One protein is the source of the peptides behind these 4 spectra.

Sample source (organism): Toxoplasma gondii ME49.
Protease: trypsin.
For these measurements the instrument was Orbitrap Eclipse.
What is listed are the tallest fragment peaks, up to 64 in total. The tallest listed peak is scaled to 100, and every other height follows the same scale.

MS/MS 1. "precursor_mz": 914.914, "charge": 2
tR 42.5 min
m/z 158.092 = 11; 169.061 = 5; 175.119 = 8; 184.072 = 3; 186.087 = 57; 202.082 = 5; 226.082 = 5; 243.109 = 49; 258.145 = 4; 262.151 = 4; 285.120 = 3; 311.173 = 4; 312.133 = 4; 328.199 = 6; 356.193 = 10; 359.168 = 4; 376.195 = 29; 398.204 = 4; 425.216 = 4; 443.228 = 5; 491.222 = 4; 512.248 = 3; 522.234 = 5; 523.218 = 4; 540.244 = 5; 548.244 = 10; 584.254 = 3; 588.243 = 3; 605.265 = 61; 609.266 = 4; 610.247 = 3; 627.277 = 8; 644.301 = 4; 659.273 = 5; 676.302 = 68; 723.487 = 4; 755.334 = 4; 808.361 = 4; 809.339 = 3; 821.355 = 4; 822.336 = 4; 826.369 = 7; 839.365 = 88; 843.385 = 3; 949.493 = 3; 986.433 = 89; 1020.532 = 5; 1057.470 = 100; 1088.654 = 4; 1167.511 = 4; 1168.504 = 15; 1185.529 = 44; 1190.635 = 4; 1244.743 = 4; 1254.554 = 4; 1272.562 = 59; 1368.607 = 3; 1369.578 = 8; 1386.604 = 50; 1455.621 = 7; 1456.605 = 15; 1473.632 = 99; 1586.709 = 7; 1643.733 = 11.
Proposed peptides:
1. NAGLSNSQAFYAGGDNSR	99%
Explained peaks: 158.092 = a2, 169.061 = b2-NH3, 175.119 = y1, 184.072 = SN-H2O internal, 186.087 = b2, 202.082 = SN internal, 226.082 = b3-NH3, 243.109 = b3, 258.145 = GLS internal, 262.151 = y2, 328.199 = a4, 356.193 = b4, 359.168 = y3-NH3, 376.195 = y3, 425.216 = b5-H2O, 443.228 = b5, 491.222 = y4, 540.244 = b6-NH3, 548.244 = y5, 588.243 = y6-NH3, 605.265 = y6, 627.277 = b7-NH3, 644.301 = b7, 659.273 = y7-NH3, 676.302 = y7, 755.334 = b8-NH3, 821.355 = y8-H2O, 822.336 = y8-NH3, 826.369 = b9-NH3, 839.365 = y8, 986.433 = y9, 1057.470 = y10, 1167.511 = y11-H2O, 1168.504 = y11-NH3, 1185.529 = y11, 1254.554 = y12-H2O, 1272.562 = y12, 1369.578 = y13-NH3, 1386.604 = y13, 1455.621 = y14-H2O, 1456.605 = y14-NH3, 1473.632 = y14, 1586.709 = y15, 1643.733 = y16

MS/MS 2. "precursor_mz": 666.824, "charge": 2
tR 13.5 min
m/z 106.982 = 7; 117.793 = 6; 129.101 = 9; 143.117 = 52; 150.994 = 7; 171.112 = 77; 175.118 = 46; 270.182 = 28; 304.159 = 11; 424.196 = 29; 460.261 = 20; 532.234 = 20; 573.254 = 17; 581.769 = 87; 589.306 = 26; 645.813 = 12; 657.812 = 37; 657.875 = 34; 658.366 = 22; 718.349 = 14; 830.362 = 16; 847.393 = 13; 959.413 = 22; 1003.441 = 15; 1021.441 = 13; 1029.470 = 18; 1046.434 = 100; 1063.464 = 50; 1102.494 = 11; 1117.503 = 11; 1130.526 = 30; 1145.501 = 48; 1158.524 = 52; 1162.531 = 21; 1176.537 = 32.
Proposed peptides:
1. AVVSEEEERER	99%
Explained peaks: 143.117 = a2, 171.112 = b2, 175.118 = y1, 270.182 = b3, 304.159 = y2, 424.196 = y6^2+, 460.261 = y3, 532.234 = y8^2+, 573.254 = y9-NH3^2+, 581.769 = y9^2+, 589.306 = y4, 657.812 = precursor-H2O^2+, 718.349 = y5, 830.362 = y6-NH3, 847.393 = y6, 959.413 = y7-NH3, 1029.470 = b9, 1046.434 = y8-NH3, 1063.464 = y8, 1130.526 = a10, 1145.501 = y9-NH3, 1158.524 = b10, 1162.531 = y9

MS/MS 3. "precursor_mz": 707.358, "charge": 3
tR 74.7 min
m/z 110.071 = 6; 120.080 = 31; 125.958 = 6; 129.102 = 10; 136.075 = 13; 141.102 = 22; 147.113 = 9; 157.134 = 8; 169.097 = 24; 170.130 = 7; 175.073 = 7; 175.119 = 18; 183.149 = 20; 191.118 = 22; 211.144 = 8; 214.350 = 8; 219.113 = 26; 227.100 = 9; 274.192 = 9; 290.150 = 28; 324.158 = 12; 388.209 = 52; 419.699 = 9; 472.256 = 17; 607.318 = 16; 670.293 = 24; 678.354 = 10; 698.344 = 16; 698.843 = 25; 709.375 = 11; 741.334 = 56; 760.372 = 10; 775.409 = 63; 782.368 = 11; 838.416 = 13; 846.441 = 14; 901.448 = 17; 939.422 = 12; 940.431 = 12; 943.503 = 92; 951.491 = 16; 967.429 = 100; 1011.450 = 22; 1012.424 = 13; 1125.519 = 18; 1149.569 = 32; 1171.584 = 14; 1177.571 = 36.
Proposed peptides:
1. RPDWDAPEPIPAPAFGAQGK	99%
Explained peaks: 120.080 = F immonium, 129.102 = y1-H2O, 141.102 = AP-CO internal, 147.113 = y1, 169.097 = AP internal, 183.149 = PI-CO internal, 191.118 = AF-CO internal, 211.144 = PI internal, 219.113 = AF internal, 324.158 = PEP internal, 388.209 = y8^2+, 419.699 = b7^2+, 472.256 = y10^2+, 607.318 = y6, 670.293 = b5, 678.354 = y7, 741.334 = b6, 775.409 = y8, 846.441 = y9, 943.503 = y10, 967.429 = b8, 1149.569 = a10, 1177.571 = b10

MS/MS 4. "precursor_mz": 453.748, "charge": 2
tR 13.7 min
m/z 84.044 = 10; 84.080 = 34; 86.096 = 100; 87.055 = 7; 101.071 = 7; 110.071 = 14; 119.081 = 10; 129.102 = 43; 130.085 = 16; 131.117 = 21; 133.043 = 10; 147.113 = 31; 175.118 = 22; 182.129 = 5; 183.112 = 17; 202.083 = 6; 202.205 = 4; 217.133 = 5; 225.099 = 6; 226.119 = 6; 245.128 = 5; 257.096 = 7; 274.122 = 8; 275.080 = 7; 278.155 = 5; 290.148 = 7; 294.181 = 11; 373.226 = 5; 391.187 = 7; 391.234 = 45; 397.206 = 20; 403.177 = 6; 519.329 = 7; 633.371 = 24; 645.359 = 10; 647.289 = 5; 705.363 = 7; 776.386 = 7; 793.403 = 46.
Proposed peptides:
1. LC[Carbamidomethyl]NKPFK	99%
Explained peaks: 84.080 = K-NH3 immonium, 86.096 = L/I immonium, 87.055 = N immonium, 129.102 = y1-H2O, 130.085 = y1-NH3, 133.043 = C(cam) immonium, 147.113 = y1, 217.133 = PF-CO internal, 245.128 = PF internal, 274.122 = b2, 275.080 = C[Carbamidomethyl]N internal, 294.181 = y2, 373.226 = y3-H2O, 391.234 = y3, 397.206 = y6^2+, 403.177 = C[Carbamidomethyl]NK internal, 519.329 = y4, 633.371 = y5, 793.403 = y6

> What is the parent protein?
C2H2-type domain-containing protein (TGME49_293630, A0A125YPX6).

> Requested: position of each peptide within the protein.
NAGLSNSQAFYAGGDNSR (45-62), AVVSEEEERER (83-93), LCNKPFK (614-620), RPDWDAPEPIPAPAFGAQGK (779-798).

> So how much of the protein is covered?
In residues: 56 of 811, or 7%.